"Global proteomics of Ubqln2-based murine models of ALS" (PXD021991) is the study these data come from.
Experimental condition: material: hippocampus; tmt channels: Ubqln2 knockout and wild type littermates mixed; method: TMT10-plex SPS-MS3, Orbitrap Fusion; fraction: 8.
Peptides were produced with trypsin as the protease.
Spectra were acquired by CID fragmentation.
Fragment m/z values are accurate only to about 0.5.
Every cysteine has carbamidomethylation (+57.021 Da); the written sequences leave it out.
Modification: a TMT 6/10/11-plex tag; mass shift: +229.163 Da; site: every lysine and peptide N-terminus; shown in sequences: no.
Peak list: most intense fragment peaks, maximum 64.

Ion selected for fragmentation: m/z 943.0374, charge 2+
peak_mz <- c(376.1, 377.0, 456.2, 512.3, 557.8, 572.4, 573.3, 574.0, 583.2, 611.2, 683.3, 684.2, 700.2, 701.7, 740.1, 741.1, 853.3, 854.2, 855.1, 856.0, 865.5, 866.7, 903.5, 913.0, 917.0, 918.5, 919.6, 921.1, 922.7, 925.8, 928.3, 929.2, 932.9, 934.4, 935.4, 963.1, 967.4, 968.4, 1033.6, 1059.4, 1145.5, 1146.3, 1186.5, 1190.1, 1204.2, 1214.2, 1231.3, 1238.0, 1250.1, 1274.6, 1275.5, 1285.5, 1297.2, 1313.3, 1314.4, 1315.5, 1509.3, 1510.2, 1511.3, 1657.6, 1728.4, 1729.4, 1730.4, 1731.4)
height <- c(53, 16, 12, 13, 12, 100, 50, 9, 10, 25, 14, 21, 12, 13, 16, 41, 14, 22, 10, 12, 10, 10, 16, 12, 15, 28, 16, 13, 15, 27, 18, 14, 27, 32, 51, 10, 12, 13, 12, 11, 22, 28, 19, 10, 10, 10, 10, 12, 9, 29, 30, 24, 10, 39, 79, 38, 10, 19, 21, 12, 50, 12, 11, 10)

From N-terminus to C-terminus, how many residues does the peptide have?
Length: 14 residues.

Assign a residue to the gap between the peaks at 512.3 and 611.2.
It works out to 98.9, which fits valine (V) (residue mass 99.1).

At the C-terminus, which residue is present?
K, lysine.

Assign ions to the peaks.
376.1  y1 +K
572.4  y3 +PV
700.2  y4 +Q
918.5  y6 +SM
1145.5  y8 +LN
1274.6  y9 +E
512.3  b4
611.2  b5 +V
740.1  b6 +E
853.3  b7 +L
967.4  b8 +N
1313.3  b11 +SMQ
683.3  y4-NH3
583.2  a5
934.4  parent-H2O++
377.0  y1 iso1
573.3  y3 iso1
919.6  y6 iso1

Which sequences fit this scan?
GPAGVELNSMQPVK
Confidence: 99%

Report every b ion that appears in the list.
b4, b5, b6, b7, b8 and b11.